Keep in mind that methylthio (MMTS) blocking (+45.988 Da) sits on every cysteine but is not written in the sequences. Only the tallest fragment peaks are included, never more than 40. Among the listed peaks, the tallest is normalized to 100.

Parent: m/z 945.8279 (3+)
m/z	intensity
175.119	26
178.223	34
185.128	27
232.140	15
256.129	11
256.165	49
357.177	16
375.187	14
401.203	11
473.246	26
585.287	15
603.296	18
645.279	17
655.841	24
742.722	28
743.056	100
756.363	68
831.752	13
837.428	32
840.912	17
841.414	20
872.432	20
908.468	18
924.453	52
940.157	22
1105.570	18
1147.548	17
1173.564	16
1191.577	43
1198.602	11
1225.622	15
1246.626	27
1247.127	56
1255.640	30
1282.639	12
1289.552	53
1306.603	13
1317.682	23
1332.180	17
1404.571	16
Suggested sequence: IAAAPADLYLRPGSEQPGRPGSHGYVR, 0.60
Peak annotations: 175.119 y1, 185.128 b2, 256.165 b3, 655.841 y12++, 840.912 y16++, 841.414 y16++ isotope, 872.432 y8, 940.157 p-NH3+++, 1246.626 y23-NH3++, 1247.127 y23-NH3++ isotope

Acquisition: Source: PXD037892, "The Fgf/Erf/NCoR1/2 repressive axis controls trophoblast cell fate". The sample is from Mus musculus. Sample conditions: strain: TSGFP trophoblast stem cell line; material: trophoblast stem cells; genotype: Tbl1x-3xFlag overexpression; treatment: PD0325901; dose: 3 µM; extract: anti-FLAG co-immunoprecipitation of nuclear extract, on-bead digest; method: Orbitrap Fusion Lumos. Proteolytic enzyme: trypsin. The method of fragmentation was HCD.